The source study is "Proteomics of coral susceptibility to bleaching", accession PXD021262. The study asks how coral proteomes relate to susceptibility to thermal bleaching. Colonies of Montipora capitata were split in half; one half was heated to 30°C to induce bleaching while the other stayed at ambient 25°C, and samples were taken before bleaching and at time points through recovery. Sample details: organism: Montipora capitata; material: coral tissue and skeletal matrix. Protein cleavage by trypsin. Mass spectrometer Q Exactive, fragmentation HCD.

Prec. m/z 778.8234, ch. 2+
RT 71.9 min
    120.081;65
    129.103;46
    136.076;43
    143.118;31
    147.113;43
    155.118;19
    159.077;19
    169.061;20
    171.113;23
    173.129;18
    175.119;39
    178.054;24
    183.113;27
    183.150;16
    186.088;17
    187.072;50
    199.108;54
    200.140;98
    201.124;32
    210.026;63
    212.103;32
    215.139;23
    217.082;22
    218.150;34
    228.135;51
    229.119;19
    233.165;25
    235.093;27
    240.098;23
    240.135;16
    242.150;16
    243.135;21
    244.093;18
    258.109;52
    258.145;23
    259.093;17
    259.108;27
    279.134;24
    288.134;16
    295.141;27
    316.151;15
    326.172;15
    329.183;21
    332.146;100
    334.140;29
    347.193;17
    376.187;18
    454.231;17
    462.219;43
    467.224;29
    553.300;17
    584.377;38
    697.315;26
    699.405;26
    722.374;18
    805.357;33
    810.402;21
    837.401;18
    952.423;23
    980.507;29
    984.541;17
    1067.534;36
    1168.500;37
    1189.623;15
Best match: EGAMSEDDFIDEAK
Estimated confidence: highly likely, 90%
Theoretical neutral mass: 1555.6348 Da
Mass error: -1.7 ppm
Bond coverage: 10 of 13
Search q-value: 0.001
Measured neutral mass: 1555.632 Da
Interpreted peaks: 120.081 = F immonium | 129.103 = y(1)-H2O+ | 147.113 = y(1)+ | 159.077 = a(2)+ | 169.061 = b(2)-H2O+ | 187.072 = b(2)+ | 200.140 = y(2)-H2O+ | 201.124 = y(2)-NH3+ | 218.150 = y(2)+ | 240.098 = b(3)-H2O+ | 258.109 = b(3)+ | 329.183 = y(3)-H2O+ | 347.193 = y(3)+ | 376.187 = internal-DFI | 462.219 = y(4)+ | 722.374 = y(6)+ | 837.401 = y(7)+ | 952.423 = y(8)+ | 1168.500 = y(10)+